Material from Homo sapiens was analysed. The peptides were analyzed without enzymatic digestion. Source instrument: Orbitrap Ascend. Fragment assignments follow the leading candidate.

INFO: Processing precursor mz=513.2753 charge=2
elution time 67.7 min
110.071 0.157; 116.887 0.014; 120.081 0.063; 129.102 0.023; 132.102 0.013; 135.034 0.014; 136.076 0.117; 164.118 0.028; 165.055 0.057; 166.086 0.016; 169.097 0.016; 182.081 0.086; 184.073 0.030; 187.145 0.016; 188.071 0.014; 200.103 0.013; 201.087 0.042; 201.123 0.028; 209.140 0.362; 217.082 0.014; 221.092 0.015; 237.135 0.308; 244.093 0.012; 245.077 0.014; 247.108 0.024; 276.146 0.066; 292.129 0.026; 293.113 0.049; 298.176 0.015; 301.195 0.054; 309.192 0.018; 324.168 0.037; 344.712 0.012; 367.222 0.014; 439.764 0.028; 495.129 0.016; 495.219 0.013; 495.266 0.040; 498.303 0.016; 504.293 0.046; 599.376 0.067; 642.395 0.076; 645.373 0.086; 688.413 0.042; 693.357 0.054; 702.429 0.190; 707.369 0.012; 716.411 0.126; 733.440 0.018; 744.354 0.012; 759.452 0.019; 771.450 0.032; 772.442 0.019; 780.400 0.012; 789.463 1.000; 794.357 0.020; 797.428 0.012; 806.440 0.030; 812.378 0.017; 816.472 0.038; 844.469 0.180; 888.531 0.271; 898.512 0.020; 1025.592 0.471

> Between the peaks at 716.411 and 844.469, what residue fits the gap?
A difference of 128.058 is observed; it matches glutamine (Q), residue mass 128.059.

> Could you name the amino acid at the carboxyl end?
That is tyrosine (Y).

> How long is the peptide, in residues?
Residue count: 8.

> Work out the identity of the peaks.
mz,ion
182.08,y1+ +Y
797.43,y6+
498.30,b4+
645.37,b5+ +F
716.41,b6+ +A
844.47,b7+ +Q
292.13,y2-H2O+
293.11,y2-NH3+
780.40,y6-NH3+
201.12,a2+
688.41,a6+
816.47,a7+
120.08,F immonium
136.08,Y immonium

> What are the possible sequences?
VERIFAQY
Certainty: 0.99
Another precursor seems to contribute: HVSPLIGRF [z=2] - y1+ 166.09, b2+ 237.14, b3+ 324.17, y6+ 702.43, y7+ 789.46, y8+ 888.53